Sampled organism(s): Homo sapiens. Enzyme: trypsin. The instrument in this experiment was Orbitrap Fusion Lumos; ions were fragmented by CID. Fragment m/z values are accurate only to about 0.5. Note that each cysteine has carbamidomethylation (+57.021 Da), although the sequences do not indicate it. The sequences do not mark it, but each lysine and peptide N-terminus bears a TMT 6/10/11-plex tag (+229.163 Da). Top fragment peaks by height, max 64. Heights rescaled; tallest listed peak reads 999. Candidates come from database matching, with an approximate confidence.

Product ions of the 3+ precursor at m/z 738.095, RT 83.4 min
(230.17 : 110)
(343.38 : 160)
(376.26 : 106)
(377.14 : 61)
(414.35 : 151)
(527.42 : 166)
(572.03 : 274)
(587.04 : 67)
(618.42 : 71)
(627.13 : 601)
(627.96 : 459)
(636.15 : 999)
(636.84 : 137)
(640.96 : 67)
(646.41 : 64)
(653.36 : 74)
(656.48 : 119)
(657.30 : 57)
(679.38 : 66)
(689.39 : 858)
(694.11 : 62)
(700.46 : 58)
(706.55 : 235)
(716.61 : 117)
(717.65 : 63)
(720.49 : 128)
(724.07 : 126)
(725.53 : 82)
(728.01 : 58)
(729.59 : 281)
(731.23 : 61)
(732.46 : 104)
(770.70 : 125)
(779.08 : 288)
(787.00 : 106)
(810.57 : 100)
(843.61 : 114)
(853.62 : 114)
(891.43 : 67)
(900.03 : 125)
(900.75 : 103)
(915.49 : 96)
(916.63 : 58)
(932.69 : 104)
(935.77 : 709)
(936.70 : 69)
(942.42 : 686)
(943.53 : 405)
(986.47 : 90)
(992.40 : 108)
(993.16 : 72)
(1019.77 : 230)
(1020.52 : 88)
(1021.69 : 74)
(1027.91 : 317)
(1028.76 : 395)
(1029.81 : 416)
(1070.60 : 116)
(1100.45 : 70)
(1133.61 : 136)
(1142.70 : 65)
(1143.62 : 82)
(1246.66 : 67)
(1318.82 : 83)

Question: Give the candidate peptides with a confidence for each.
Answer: IAIENGDQPLSAELKR
Confidence: 99%

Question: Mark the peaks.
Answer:
- 932.69: y6
- 1142.70: y8
- 572.03: y8^2
- 636.15: y9^2
- 779.08: y12^2
- 843.61: y13^2
- 900.03: y14^2
- 935.77: y15^2
- 343.38: b1
- 414.35: b2
- 527.42: b3
- 656.48: b4
- 942.42: b7
- 1070.60: b8
- 640.96: b10^2
- 1019.77: b15^2
- 627.13: y9-H2O^2
- 810.57: b6-NH3
- 732.46: prec-H2O^3
- 657.30: b4 iso1
- 943.53: b7 iso1